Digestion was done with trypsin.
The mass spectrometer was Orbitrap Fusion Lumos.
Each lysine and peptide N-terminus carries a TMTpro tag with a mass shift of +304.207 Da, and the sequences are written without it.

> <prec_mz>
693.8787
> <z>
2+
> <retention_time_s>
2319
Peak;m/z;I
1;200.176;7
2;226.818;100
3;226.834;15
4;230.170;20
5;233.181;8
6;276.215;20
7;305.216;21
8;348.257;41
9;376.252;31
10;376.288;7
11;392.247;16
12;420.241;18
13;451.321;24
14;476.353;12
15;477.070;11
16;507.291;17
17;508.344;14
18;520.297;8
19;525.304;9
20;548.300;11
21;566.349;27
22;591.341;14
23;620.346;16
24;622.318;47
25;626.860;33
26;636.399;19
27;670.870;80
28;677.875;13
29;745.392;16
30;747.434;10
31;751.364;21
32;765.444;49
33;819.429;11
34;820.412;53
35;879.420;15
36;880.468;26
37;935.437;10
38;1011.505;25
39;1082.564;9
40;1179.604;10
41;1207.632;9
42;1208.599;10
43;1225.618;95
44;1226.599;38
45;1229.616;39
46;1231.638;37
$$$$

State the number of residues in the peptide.
The peptide has 7 residues.

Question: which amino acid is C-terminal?
Lysine, symbol K.

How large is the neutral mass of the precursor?
Neutral mass = 2 × (m/z − 1.00728) = 1385.743 Da.

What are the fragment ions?
305.216 tag ion
348.257 a(1)
376.252 b(1)
451.321 y(1)
507.291 b(2)
508.344 y(2)
622.318 b(3)
636.399 y(3)
747.434 y(4)-H2O
751.364 b(4)
765.444 y(4)
879.420 b(5)
880.468 y(5)
1011.505 y(6)

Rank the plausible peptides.
AMDEQGK
Probability: 0.99
Other candidates: none close

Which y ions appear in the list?
y1, y2, y3, y4, y5 and y6.

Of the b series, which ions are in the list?
b1, b2, b3, b4 and b5.

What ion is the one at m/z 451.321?
The identity of the m/z 451.321 peak is y(1): the last residue (K), charge 1+.

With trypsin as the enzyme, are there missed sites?
None were missed.